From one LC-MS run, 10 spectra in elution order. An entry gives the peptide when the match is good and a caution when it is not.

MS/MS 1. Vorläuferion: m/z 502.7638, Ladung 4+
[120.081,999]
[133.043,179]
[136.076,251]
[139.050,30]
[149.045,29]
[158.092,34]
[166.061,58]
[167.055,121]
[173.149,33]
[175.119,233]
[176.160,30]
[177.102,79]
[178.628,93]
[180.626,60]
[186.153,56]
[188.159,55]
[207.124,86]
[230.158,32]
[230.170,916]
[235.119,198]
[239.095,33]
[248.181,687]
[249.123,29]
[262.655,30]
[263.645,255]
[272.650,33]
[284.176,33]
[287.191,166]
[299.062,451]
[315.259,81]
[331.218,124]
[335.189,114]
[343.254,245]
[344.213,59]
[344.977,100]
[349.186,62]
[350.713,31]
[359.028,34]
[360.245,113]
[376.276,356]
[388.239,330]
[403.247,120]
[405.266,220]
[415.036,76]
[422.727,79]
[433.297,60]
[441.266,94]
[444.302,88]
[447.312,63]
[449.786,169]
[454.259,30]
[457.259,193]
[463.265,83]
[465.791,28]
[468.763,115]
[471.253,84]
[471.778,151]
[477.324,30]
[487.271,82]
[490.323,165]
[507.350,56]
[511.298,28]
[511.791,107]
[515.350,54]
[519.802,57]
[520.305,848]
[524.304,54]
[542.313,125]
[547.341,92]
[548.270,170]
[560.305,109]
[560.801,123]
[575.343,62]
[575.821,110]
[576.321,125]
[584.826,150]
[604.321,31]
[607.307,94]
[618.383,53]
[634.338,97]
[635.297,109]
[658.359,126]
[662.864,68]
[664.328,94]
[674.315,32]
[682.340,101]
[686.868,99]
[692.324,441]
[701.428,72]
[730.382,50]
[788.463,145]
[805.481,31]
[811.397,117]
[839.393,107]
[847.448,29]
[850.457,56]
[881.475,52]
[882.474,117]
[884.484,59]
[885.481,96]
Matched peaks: 376.276 y1; 805.481 y4; 403.247 y4++; 471.778 y5++; 520.305 y6++; 584.826 y7++; 658.359 y8++; 686.868 y9++; 730.382 y10++; 287.191 b1; 388.239 b2; 548.270 b3; 635.297 b4; 692.324 b5; 839.393 b6; 515.350 y2-NH3; 701.428 y3-NH3; 788.463 y4-NH3; 463.265 y5-NH3++; 511.298 y6-H2O++; 511.791 y6-NH3++; 575.821 y7-H2O++; 674.315 b5-H2O; 360.245 a2; 607.307 a4; 664.328 a5; 811.397 a6; 120.081 Imm-F; 133.043 Imm-C(cam); 230.170 cleaved tag; 576.321 y7-H2O++ isotope
Suggested sequence: [+229.1629]-GTC[+57.0215]SGFEPHSWRK[+229.1629] selected as M+1
Reliability: secure, 99%
Runners-up: none

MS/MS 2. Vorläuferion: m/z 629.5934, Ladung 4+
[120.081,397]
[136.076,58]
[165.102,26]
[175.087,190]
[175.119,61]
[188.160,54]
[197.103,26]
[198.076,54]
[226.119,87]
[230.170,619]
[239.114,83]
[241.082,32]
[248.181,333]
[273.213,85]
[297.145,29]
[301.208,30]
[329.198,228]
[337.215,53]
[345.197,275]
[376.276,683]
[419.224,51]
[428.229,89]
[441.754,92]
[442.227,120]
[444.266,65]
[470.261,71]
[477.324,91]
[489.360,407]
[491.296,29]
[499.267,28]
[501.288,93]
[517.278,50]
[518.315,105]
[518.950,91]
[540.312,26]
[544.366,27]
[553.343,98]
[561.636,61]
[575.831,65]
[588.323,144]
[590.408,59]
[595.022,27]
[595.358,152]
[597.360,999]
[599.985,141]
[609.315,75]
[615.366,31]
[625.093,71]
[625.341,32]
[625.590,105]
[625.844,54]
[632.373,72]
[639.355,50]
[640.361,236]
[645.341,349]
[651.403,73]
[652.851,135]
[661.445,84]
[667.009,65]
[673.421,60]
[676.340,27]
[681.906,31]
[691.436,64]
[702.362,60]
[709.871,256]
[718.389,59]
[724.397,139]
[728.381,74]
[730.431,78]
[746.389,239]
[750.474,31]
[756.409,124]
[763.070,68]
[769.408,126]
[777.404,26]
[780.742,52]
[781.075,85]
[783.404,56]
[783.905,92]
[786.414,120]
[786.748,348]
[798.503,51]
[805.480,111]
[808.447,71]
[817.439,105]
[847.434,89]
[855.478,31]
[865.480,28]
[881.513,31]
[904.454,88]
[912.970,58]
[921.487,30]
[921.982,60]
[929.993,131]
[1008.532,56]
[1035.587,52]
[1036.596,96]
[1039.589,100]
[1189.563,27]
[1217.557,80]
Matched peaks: 376.276 y1; 489.360 y2; 691.436 y3; 805.480 y4; 817.439 y11++; 929.993 y13++; 724.397 y16+++; 345.197 b1; 444.266 b2; 501.288 b3; 329.198 b4++; 441.754 b6++; 718.389 b11++; 912.970 b14++; 676.340 b15+++; 673.421 y3-H2O; 921.487 y13-NH3++; 640.361 b4-NH3; 865.480 b6-NH3; 588.323 b9-NH3++; 652.851 b10-NH3++; 709.871 b11-NH3++; 783.404 b12-NH3++; 847.434 b13-NH3++; 904.454 b14-NH3++; 625.093 precursor-H2O++++; 625.341 precursor-NH3++++; 120.081 Imm-F; 230.170 cleaved tag; 783.905 b12-NH3++ isotope; 921.982 y13-NH3++ isotope
Suggested sequence: [+229.1629]-DVGRPQPGRENFQNW[+15.9949]LK[+229.1629]
Reliability: probable, 90%
Runners-up: none

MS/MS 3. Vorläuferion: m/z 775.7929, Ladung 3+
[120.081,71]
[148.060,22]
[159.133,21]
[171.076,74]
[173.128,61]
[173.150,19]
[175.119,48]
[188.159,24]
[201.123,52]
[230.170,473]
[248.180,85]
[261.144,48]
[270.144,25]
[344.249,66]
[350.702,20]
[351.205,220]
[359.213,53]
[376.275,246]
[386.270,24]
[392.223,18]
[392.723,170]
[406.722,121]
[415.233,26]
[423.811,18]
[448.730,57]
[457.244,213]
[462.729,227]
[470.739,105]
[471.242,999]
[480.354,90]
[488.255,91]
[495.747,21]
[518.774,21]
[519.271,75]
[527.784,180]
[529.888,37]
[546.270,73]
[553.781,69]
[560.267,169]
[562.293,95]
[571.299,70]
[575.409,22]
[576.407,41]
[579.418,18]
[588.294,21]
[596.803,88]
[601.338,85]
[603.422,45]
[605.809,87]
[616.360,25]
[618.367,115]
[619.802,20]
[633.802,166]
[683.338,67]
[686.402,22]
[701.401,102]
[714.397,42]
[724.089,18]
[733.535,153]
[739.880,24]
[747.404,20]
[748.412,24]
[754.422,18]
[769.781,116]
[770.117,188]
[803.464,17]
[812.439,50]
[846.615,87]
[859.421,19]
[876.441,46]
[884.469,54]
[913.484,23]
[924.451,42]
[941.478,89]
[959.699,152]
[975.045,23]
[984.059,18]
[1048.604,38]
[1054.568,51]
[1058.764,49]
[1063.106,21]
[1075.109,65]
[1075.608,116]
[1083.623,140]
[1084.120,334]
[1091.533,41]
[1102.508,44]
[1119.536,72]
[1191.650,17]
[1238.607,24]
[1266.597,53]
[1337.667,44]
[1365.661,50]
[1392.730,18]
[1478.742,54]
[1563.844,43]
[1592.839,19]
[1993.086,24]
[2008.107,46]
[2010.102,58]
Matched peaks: 376.275 y1; 733.535 y2; 846.615 y3; 423.811 y3++; 959.699 y4; 480.354 y4++; 1058.764 y5; 529.888 y5++; 603.422 y6++; 386.270 b1; 616.360 b3; 747.404 b4; 876.441 b5; 495.747 b6++; 1119.536 b7; 560.267 b7++; 1266.597 b8; 633.802 b8++; 1365.661 b9; 683.338 b9++; 1478.742 b10; 739.880 b10++; 975.045 b12++; 859.421 b5-NH3; 1102.508 b7-NH3; 1091.533 a7; 1238.607 a8; 1337.667 a9; 769.781 precursor-NH3+++; 120.081 Imm-F; 230.170 cleaved tag; 748.412 b4 isotope; 770.117 precursor-NH3+++ isotope
Suggested sequence: [+229.1629]-RTEMENEFVLIK[+229.1629]K[+229.1629] selected as M+1
Reliability: secure, 99%
Runners-up: none

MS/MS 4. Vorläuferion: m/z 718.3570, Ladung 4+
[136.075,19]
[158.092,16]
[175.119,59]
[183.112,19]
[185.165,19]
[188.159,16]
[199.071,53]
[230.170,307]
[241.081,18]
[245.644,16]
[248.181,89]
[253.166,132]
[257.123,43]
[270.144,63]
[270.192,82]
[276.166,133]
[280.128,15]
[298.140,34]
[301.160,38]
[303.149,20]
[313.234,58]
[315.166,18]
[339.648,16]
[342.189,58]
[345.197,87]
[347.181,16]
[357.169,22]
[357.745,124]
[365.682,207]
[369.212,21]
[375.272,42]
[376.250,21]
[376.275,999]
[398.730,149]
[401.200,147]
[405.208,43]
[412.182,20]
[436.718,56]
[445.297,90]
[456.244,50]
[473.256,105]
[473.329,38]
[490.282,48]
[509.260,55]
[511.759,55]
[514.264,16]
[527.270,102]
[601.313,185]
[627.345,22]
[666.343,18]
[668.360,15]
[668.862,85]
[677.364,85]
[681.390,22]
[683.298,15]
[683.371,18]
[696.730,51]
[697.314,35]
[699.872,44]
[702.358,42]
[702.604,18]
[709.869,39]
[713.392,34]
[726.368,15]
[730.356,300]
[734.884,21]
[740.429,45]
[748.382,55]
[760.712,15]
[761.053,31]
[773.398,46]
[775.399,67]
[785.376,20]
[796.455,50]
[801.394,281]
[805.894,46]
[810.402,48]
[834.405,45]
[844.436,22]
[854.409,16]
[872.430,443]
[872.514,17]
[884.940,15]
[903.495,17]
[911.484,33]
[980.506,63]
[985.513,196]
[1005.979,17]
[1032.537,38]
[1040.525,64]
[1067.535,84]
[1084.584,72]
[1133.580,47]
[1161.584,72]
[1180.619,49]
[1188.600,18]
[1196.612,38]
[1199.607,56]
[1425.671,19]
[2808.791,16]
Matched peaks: 376.275 y1; 527.270 y2; 683.371 y3; 342.189 y3++; 796.455 y4; 398.730 y4++; 911.484 y5; 456.244 y5++; 1040.525 y6; 1196.612 y8; 1425.671 y10; 345.197 b1; 473.256 b2; 601.313 b3; 730.356 b4; 801.394 b5; 872.430 b6; 985.513 b7; 1084.584 b8; 1199.607 b9; 509.260 y2-H2O; 666.343 y3-NH3; 511.759 y6-H2O++; 702.358 a4; 773.398 a5; 844.436 a6; 257.123 internal-QQ; 270.192 internal-LR; 514.264 internal-EDLR; 230.170 cleaved tag
Suggested sequence: [+229.1629]-DQQEAALVDM[+15.9949]VNDGVEDLRC[+47.9847]K[+229.1629]
Reliability: probable, 90%
Runners-up: none

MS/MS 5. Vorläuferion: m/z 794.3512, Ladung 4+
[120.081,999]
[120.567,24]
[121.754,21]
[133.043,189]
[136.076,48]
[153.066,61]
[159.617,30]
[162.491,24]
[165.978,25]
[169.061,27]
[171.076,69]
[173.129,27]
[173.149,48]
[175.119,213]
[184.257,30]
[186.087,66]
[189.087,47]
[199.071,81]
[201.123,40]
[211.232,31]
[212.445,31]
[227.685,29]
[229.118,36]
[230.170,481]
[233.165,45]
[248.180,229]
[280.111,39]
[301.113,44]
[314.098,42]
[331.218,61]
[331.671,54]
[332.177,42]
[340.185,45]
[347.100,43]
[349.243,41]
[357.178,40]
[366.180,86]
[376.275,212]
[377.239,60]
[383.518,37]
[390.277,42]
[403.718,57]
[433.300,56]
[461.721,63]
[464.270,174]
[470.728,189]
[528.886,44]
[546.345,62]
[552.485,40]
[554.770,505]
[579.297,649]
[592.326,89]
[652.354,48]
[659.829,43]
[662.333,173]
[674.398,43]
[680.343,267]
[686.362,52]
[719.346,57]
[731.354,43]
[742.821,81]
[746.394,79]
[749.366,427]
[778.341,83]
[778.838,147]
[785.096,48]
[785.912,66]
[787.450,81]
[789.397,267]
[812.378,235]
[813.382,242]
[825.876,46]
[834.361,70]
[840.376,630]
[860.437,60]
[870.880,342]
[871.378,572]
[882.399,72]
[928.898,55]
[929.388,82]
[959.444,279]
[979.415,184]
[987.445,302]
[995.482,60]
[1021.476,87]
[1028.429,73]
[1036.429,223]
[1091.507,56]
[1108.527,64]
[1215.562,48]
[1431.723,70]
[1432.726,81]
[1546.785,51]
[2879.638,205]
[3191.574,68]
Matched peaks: 175.119 y1; 331.218 y2; 652.354 y5; 403.718 y7++; 1108.527 y10; 554.770 y10++; 742.821 y13++; 778.341 y14++; 870.880 y16++; 1036.429 y19++; 377.239 b1; 464.270 b2; 579.297 b3; 680.343 b4; 840.376 b5; 987.445 b6; 1215.562 b8; 789.397 y7-NH3; 860.437 y8-NH3; 1091.507 y10-NH3; 662.333 b4-H2O; 349.243 a1; 812.378 a5; 959.444 a6; 186.087 internal-GQ; 201.123 internal-LD-CO; 229.118 internal-LD; 301.113 internal-DGQ; 347.100 internal-C[+57.0215]DA; 120.081 Imm-F; 133.043 Imm-C(cam); 136.076 Imm-Y; 230.170 cleaved tag; 778.838 y14++ isotope; 813.382 a5 isotope; 871.378 y16++ isotope
Suggested sequence: [+229.1629]-FSDTC[+57.0215]FLDTDGQATC[+57.0215]DAC[+57.0215]APGYTGRR selected as M+3
Reliability: secure, 98%
Runners-up: none

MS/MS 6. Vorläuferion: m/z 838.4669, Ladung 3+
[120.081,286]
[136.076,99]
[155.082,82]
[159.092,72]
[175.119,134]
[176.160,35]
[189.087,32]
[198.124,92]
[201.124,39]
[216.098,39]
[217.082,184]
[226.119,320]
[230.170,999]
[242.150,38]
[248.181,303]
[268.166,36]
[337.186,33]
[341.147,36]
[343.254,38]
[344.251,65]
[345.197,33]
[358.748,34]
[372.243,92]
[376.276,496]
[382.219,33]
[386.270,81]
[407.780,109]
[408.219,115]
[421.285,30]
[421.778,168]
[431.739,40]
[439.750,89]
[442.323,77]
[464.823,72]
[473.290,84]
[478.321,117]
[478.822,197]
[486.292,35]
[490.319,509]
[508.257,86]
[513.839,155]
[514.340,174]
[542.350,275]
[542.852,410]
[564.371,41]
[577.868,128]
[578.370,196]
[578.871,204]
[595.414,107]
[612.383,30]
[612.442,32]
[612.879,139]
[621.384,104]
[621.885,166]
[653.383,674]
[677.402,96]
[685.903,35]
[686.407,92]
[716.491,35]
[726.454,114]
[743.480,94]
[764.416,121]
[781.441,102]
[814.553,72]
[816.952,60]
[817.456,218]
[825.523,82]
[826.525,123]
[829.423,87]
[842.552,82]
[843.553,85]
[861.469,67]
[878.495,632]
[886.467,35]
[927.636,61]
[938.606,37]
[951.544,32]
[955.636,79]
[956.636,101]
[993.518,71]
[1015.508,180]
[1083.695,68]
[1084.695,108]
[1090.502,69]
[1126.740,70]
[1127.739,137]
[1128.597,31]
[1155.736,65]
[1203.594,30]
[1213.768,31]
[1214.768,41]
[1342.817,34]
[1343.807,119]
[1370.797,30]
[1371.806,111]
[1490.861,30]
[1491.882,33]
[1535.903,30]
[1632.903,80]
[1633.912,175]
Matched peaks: 376.276 y1; 490.319 y2; 653.383 y3; 781.441 y4; 878.495 y5; 439.750 y5++; 993.518 y6; 386.270 b1; 612.442 b3; 743.480 b4; 372.243 b4++; 842.552 b5; 421.778 b5++; 955.636 b6; 478.321 b6++; 513.839 b7++; 1083.695 b8; 542.350 b8++; 577.868 b9++; 621.384 b10++; 1370.797 b11; 685.903 b11++; 1632.903 b13; 816.952 b13++; 473.290 y2-NH3; 764.416 y4-NH3; 861.469 y5-NH3; 595.414 b3-NH3; 726.454 b4-NH3; 825.523 b5-NH3; 938.606 b6-NH3; 612.383 b10-H2O++; 814.553 a5; 927.636 a6; 1342.817 a11; 189.087 internal-SE-CO; 198.124 internal-PQ-CO; 216.098 internal-GAS; 217.082 internal-SE; 226.119 internal-PQ; 242.150 internal-LAG; 341.147 internal-DPQ; 120.081 Imm-F; 136.076 Imm-Y; 230.170 cleaved tag; 478.822 b6++ isotope; 514.340 b7++ isotope; 542.852 b8++ isotope; 578.370 b9++ isotope; 578.871 b9++ 2nd isotope; 612.879 b10-H2O++ isotope; 621.885 b10++ isotope; 686.407 b11++ isotope; 817.456 b13++ isotope; 826.525 b5-NH3 isotope; 843.553 b5 isotope; 956.636 b6 isotope; 1084.695 b8 isotope; 1371.806 b11 isotope; 1633.912 b13 isotope
Suggested sequence: [+229.1629]-RLIMVLAGASEFDPQYNK[+229.1629] selected as M+3
Reliability: secure, 99%
Runners-up: none

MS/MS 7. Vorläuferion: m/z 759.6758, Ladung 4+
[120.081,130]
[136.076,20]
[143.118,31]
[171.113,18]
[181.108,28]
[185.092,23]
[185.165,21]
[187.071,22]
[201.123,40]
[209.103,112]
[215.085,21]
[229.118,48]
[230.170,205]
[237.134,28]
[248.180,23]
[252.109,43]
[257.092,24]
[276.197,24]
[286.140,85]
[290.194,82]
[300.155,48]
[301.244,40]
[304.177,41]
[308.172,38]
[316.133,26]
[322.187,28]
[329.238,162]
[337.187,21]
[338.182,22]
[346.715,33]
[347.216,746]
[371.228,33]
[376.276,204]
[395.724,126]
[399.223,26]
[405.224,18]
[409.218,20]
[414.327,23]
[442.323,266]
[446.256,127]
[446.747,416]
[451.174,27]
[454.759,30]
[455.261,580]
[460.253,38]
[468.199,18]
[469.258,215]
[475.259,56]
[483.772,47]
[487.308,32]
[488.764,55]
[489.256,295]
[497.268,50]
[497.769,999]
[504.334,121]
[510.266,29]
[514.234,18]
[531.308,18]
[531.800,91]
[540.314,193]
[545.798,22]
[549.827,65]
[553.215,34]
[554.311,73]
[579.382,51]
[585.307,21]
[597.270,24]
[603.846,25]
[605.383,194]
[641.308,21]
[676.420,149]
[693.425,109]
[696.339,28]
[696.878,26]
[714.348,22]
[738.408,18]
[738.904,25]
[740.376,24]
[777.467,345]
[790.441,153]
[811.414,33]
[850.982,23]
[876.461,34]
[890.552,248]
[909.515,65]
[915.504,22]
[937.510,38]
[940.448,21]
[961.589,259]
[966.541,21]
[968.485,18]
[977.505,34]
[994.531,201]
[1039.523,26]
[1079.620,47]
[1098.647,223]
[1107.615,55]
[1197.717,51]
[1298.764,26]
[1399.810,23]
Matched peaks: 376.276 y1; 504.334 y2; 605.383 y3; 676.420 y4; 777.467 y5; 890.552 y6; 961.589 y7; 1098.647 y8; 549.827 y8++; 1197.717 y9; 1298.764 y10; 1399.810 y11; 850.982 y14++; 915.504 y15++; 329.238 b1; 442.323 b2; 579.382 b3; 290.194 b3++; 790.441 b5; 395.724 b5++; 937.510 b6; 469.258 b6++; 994.531 b7; 497.769 b7++; 1107.615 b8; 554.311 b8++; 603.846 b9++; 696.878 b11++; 487.308 y2-NH3; 460.253 b6-H2O++; 977.505 b7-NH3; 488.764 b7-H2O++; 489.256 b7-NH3++; 545.798 b8-NH3++; 301.244 a1; 414.327 a2; 909.515 a6; 966.541 a7; 1079.620 a8; 143.118 internal-GI-CO; 171.113 internal-GI; 181.108 internal-HA-CO; 187.071 internal-EG; 201.123 internal-TV; 209.103 internal-HA; 229.118 internal-VE; 237.134 internal-VH; 286.140 internal-VEG; 300.155 internal-EGL; 308.172 internal-VHA; 322.187 internal-HAI; 338.182 internal-TVH; 399.223 internal-GIVE; 409.218 internal-TVHA; 120.081 Imm-F; 230.170 cleaved tag
Suggested sequence: [+229.1629]-VIHD[-18.0106]NFGIVEGLMTTVHAITATQK[+229.1629]
Reliability: favoured, 80%
Runners-up: [+229.1629]-VIHND[-18.0106]FGIVEGLMTTVHAITATQK[+229.1629] (outside chance, 5%)
The peaks leave doubt about the order of one residue pair.

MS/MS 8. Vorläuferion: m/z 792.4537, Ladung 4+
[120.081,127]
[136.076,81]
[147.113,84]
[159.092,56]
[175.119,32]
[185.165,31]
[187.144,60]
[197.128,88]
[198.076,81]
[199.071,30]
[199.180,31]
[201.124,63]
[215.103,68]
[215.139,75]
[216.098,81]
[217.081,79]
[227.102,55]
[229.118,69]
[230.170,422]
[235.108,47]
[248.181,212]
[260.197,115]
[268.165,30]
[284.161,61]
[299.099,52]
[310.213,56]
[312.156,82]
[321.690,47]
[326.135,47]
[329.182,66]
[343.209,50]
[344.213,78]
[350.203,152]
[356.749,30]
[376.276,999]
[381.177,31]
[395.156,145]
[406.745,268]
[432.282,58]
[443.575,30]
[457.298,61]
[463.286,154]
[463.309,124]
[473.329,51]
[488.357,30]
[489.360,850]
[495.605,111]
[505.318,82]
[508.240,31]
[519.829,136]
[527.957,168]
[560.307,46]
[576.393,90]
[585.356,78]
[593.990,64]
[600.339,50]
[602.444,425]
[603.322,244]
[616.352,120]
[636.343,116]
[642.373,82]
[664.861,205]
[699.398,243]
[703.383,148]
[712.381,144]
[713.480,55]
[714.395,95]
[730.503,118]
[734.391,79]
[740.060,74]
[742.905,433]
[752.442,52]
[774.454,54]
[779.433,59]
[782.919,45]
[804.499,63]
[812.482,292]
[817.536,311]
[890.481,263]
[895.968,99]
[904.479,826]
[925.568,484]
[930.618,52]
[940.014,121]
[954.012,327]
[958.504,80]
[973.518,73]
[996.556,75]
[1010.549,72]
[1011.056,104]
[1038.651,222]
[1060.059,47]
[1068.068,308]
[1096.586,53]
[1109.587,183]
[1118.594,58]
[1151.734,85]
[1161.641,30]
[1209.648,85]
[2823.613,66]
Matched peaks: 376.276 y1; 489.360 y2; 602.444 y3; 730.503 y4; 817.536 y5; 930.618 y6; 600.339 b9++; 664.861 b10++; 443.575 b10+++; 714.395 b11++; 742.905 b12++; 495.605 b12+++; 527.957 b13+++; 560.307 b14+++; 904.479 b15++; 603.322 b15+++; 954.012 b16++; 636.343 b16+++; 1010.549 b17++; 1068.068 b18++; 712.381 b18+++; 1118.594 b19++; 713.480 y4-NH3; 457.298 y6-NH3++; 734.391 b12-NH3++; 782.919 b13-NH3++; 895.968 b15-NH3++; 1109.587 b19-H2O++; 1209.648 b21-H2O++; 187.144 internal-TL-CO; 197.128 internal-TL-H2O; 199.071 internal-DT-H2O; 201.124 internal-LS; 215.139 internal-TL; 216.098 internal-SQ; 217.081 internal-DT; 227.102 internal-PE; 229.118 internal-EV; 329.182 internal-LSQ; 381.177 internal-GPPE; 230.170 cleaved tag; 1011.056 b17++ isotope
Suggested sequence: [+229.1629]-RATGREEGLEVGPPEVLDTLSQLLK[+229.1629] selected as M+1
Reliability: secure, 99%
Runners-up: none

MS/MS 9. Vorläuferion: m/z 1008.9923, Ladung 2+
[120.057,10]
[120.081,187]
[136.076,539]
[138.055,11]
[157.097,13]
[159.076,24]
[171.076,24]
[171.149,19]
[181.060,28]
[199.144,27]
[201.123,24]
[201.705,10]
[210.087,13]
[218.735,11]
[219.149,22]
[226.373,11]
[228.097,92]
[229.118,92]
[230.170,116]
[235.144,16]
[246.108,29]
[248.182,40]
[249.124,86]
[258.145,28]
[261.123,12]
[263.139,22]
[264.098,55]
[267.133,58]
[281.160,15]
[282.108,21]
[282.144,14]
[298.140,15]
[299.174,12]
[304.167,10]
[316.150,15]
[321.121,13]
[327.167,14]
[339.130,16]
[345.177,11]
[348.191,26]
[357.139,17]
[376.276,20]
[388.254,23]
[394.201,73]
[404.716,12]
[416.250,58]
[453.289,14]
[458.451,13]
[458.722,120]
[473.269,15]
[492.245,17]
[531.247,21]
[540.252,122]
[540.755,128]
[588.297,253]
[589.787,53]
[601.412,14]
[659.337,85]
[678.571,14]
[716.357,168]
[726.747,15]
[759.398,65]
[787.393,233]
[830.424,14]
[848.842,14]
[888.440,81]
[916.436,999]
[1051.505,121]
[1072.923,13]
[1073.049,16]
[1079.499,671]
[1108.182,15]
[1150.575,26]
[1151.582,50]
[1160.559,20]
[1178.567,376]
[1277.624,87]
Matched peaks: 267.133 y2; 416.250 b1; 473.269 b2; 588.297 b3; 659.337 b4; 716.357 b5; 787.393 b6; 916.436 b7; 1079.499 b8; 1178.567 b9; 1277.624 b10; 249.124 y2-H2O; 348.191 y3-H2O; 1160.559 b9-H2O; 388.254 a1; 759.398 a6; 888.440 a7; 1051.505 a8; 1150.575 a9; 157.097 internal-GV; 159.076 internal-TG; 171.149 internal-VV-CO; 199.144 internal-VV; 201.123 internal-VE-CO; 228.097 internal-STG-H2O; 229.118 internal-VE; 235.144 internal-YV-CO; 246.108 internal-STG; 258.145 internal-TGV; 263.139 internal-YV; 298.140 internal-VES-H2O; 304.167 internal-GVF; 316.150 internal-VES; 345.177 internal-STGV; 120.081 Imm-F; 136.076 Imm-Y; 230.170 cleaved tag
Suggested sequence: [+229.1629]-WGDAGAEYVVESTGVFT
Reliability: secure, 99%
Runners-up: none

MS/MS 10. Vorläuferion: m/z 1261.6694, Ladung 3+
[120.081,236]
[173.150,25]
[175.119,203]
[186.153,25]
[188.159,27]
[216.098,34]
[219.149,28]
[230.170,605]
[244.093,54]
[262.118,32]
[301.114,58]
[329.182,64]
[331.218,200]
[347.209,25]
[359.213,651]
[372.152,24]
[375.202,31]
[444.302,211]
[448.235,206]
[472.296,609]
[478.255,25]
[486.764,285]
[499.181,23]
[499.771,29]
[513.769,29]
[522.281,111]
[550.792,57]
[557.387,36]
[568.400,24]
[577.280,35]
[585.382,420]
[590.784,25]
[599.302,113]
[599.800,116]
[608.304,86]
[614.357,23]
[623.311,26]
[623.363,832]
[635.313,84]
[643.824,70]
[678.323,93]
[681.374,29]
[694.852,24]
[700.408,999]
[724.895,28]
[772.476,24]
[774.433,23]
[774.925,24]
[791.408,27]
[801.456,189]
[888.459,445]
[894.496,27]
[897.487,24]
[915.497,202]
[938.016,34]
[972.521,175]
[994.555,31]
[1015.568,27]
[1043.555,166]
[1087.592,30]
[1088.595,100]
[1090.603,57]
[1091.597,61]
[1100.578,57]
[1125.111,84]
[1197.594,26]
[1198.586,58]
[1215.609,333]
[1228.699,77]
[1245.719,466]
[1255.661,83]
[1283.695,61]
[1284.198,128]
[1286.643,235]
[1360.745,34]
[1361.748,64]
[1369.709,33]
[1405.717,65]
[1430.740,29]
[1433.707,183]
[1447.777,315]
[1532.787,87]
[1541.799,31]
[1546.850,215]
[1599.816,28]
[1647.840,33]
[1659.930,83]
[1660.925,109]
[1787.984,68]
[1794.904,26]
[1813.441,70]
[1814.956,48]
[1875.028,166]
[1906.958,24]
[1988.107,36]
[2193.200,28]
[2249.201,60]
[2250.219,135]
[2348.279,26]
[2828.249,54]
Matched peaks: 175.119 y1; 448.235 y3; 577.280 y4; 678.323 y5; 791.408 y6; 888.459 y7; 1245.719 y8; 623.363 y8++; 1360.745 y9; 1447.777 y10; 1546.850 y11; 1659.930 y12; 1787.984 y13; 894.496 y13++; 1875.028 y14; 938.016 y14++; 1988.107 y15; 994.555 y15++; 2249.201 y18; 1125.111 y18++; 2348.279 y19; 1283.695 y21++; 1369.709 y23++; 359.213 b1; 472.296 b2; 585.382 b3; 700.408 b4; 801.456 b5; 915.497 b6; 972.521 b7; 1043.555 b8; 1100.578 b9; 1215.609 b10; 1286.643 b11; 1433.707 b12; 1532.787 b13; 1906.958 b17; 1228.699 y8-NH3; 614.357 y8-H2O++; 1430.740 y10-NH3; 1087.592 y17-H2O++; 897.487 b6-H2O; 1197.594 b10-H2O; 1198.586 b10-NH3; 331.218 a1; 444.302 a2; 557.387 a3; 1015.568 a8; 1405.717 a12; 216.098 internal-TN; 244.093 internal-AGD; 262.118 internal-GGF; 301.114 internal-GAGD; 329.182 internal-LSQ; 375.202 internal-AFVG; 568.400 internal-K[+229.1629]PL; 120.081 Imm-F; 230.170 cleaved tag; 1284.198 y21++ isotope; 1361.748 y9 isotope; 1660.925 y12 isotope; 2250.219 y18 isotope
Suggested sequence: [+229.1629]-EIIDTNGAGDAFVGGFLSQLVSDK[+229.1629]PLTEC[+57.0215]IR selected as M+2
Reliability: secure, 99%
Runners-up: none

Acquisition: The sample under study is from Homo sapiens. Sample details: material: lung tissue; clinical group: never-smoker lung adenocarcinoma without EGFR or ALK alteration; extract: tryptic peptides, high-pH reversed-phase fraction, global proteome; fraction: 6. The protease here was trypsin. Fragmentation was carried out by HCD, with Q Exactive as the instrument.